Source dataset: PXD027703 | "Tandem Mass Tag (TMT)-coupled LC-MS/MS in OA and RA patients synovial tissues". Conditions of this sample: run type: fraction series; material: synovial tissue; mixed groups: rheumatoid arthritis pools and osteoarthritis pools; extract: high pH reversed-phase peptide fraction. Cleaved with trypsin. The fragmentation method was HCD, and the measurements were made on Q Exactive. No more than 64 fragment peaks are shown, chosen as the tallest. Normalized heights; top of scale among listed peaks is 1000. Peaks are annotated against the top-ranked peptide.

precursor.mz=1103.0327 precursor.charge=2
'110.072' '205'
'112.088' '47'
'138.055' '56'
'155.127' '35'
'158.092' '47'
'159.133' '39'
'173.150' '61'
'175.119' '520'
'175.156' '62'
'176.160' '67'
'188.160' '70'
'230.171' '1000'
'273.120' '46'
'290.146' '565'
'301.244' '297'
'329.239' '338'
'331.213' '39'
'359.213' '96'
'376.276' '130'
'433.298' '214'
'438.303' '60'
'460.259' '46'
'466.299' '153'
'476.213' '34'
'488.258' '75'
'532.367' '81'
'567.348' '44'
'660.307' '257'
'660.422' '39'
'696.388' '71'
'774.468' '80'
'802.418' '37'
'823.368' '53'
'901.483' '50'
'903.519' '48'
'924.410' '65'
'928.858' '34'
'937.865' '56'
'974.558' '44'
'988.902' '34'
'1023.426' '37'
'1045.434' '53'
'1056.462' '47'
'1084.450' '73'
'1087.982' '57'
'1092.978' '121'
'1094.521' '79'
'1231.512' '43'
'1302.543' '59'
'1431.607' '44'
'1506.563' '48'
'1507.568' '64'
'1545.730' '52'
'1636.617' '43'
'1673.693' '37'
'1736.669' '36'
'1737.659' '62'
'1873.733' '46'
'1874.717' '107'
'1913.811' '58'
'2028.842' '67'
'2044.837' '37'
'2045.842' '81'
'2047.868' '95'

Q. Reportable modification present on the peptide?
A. Yes, specifically a TMT 6/10/11-plex tag on the N-terminus, carbamidomethylation on C7 and a TMT 6/10/11-plex tag on K15.

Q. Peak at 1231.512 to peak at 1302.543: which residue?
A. Observed 71.031, residue mass 71.037, matched to alanine (A).

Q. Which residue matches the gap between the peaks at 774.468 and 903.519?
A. The spacing comes out at 129.051. That corresponds to glutamate (E), residue mass 129.043.

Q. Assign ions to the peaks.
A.
376.276	y_1 +K(+229.16)
433.298	y_2 +G
532.367	y_3 +V
660.422	y_4 +Q
774.468	y_5 +N
903.519	y_6 +E
974.558	y_7 +A
1545.730	y_11
359.213	b_1 +(+229.16)-E
488.258	b_2 +E
660.307	b_4 +GD
823.368	b_5 +Y
924.410	b_6 +T
1084.450	b_7 +C(+57.02)
1231.512	b_8 +F
1302.543	b_9 +A
1431.607	b_10 +E
1673.693	b_12 +NQ
331.213	a_1
460.259	a_2
1094.521	parent-17(2+)
230.171	whole tag

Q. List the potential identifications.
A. (+229.16)-EEGDYTC(+57.02)FAENQVGK(+229.16) 99%